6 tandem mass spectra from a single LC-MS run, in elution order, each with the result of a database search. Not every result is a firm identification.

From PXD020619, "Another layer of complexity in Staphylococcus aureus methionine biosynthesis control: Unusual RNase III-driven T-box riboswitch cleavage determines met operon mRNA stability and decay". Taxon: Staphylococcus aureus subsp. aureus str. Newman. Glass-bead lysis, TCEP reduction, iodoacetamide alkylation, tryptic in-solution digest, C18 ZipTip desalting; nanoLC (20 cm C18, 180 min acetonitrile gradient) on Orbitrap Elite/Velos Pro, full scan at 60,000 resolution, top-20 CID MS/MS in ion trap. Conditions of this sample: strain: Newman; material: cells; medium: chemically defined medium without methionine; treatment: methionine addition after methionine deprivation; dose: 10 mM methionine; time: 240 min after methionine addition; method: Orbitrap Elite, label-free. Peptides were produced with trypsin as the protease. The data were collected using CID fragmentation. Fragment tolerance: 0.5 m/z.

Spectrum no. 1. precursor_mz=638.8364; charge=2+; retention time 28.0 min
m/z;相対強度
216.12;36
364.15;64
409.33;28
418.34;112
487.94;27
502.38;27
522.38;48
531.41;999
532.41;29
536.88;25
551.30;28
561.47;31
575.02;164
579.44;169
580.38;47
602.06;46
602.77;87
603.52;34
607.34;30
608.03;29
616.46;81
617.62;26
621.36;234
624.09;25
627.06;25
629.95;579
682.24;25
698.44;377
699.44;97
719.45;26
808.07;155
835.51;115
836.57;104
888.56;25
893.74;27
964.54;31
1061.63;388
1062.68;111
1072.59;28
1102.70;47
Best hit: [+57.0215]-ASPEHPVLVDR
Match confidence: likely, 65%
Fragment assignments: 216.12 is b2 | 409.33 is y7-H2O²⁺ | 418.34 is y7²⁺ | 502.38 is y4 | 522.38 is y9-H2O²⁺ | 531.41 is y9²⁺ | 551.30 is a5 | 575.02 is y10²⁺ | 579.44 is b5 | 580.38 is b5 isotope | 629.95 is precursor-H2O²⁺ | 698.44 is y6 | 699.44 is y6 isotope | 835.51 is y7 | 888.56 is b8 | 964.54 is y8 | 1061.63 is y9 | 1062.68 is y9 isotope | 1102.70 is b10

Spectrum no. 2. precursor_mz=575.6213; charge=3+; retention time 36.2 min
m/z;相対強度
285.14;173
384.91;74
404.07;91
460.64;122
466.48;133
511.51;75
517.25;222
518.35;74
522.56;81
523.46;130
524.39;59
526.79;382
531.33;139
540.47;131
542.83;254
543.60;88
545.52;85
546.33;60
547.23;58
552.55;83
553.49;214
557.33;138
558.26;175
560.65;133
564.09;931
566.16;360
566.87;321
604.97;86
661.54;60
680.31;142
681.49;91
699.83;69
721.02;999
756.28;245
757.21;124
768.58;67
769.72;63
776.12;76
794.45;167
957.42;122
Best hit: FHGQK[+57.0215]IYNYINDR
Match confidence: likely, 70%
Fragment assignments: 285.14 is b2 | 384.91 is b6²⁺ | 404.07 is y3 | 466.48 is b7²⁺ | 517.25 is y4 | 518.35 is y4 isotope | 523.46 is b8²⁺ | 526.79 is y12³⁺ or y8-H2O²⁺ | 604.97 is b9²⁺ | 661.54 is b10²⁺ | 680.31 is y5 | 721.02 is y11²⁺ | 768.58 is b6 | 776.12 is b12²⁺ | 794.45 is y6 | 957.42 is y7

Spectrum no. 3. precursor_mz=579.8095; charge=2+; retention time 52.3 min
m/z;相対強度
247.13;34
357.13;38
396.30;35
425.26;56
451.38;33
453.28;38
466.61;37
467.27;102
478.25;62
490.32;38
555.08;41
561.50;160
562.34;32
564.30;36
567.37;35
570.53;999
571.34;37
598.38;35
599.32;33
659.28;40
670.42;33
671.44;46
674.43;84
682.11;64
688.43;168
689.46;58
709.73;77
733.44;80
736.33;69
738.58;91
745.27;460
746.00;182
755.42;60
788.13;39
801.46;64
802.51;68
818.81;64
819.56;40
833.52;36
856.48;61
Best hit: EQVGALASN[+0.9840]IR
Match confidence: very likely, 95%
Chemical formula: C48H83N15O18
Precursor error: +0.3 ppm
Taxon: Staphylococcus aureus
Fragment assignments: 357.13 is b3 | 396.30 is b4-H2O | 467.27 is b5-H2O | 490.32 is y4 | 561.50 is y5 | 562.34 is y5 isotope | 570.53 is precursor-H2O²⁺ | 598.38 is b6 | 674.43 is y6 | 738.58 is b8-H2O | 745.27 is y7 | 802.51 is y8

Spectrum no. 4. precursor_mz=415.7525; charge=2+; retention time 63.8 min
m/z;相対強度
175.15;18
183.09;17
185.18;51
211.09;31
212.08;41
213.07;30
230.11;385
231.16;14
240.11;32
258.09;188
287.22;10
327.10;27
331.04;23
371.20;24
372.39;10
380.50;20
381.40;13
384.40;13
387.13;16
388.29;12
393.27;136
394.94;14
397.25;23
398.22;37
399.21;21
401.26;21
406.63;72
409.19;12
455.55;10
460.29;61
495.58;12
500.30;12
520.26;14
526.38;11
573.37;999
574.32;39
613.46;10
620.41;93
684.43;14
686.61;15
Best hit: [+57.0215]-SIIELAK
Match confidence: likely, 70%
Fragment assignments: 230.11 is a2 | 240.11 is b2-H2O | 258.09 is b2 | 371.20 is b3 | 460.29 is y4 | 573.37 is y5 | 574.32 is y5 isotope

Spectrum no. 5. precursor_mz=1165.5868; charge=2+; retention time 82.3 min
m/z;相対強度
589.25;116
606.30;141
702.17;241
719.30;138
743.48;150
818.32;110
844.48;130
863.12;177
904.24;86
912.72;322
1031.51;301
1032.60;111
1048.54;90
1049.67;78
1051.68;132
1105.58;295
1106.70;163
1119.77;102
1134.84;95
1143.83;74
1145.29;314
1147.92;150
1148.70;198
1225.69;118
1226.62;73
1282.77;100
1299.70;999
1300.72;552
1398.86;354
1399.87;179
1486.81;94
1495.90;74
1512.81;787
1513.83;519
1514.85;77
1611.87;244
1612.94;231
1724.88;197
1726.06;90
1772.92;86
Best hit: [+57.0215]-GNYDVLVNVHGGGFTGQAQAIR
Match confidence: likely, 65%
Fragment assignments: 589.25 is b5-NH3 | 606.30 is b5 | 719.30 is b6 | 743.48 is y7 | 818.32 is b7 | 844.48 is y8 | 863.12 is y17²⁺ | 912.72 is y18²⁺ | 1031.51 is b9 | 1032.60 is b9 isotope | 1048.54 is y10 | 1051.68 is y20²⁺ | 1105.58 is y11 | 1106.70 is y11 isotope | 1225.69 is b11 | 1226.62 is b11 isotope | 1282.77 is b12 | 1299.70 is y13 | 1300.72 is y13 isotope | 1398.86 is y14 | 1399.87 is y14 isotope | 1486.81 is b14 | 1495.90 is y15-NH3 | 1512.81 is y15 | 1513.83 is y15 isotope | 1611.87 is y16 | 1612.94 is y16 isotope | 1724.88 is y17 | 1726.06 is y17 isotope | 1772.92 is b17

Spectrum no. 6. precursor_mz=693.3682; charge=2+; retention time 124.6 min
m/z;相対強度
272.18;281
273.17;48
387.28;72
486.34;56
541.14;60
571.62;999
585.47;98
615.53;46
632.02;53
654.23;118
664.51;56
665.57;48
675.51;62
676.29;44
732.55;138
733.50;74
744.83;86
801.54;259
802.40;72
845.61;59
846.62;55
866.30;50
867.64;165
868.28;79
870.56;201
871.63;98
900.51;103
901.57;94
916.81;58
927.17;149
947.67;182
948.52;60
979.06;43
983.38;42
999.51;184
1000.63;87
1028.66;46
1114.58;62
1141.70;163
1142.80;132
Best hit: [+26.0157]-SMPQALFVVDPR
Match confidence: very likely, 85%
Precursor error: +3.3 ppm
Taxon: Staphylococcus aureus
Fragment assignments: 272.18 is y2 | 387.28 is y3 | 486.34 is y4 | 541.14 is b5 | 571.62 is y10²⁺ | 585.47 is y5 | 654.23 is b6 | 732.55 is y6 | 733.50 is y6 isotope | 801.54 is b7 | 802.40 is b7 isotope | 845.61 is y7 | 900.51 is b8 | 999.51 is b9 | 1000.63 is b9 isotope | 1114.58 is b10 | 1141.70 is y10 | 1142.80 is y10 isotope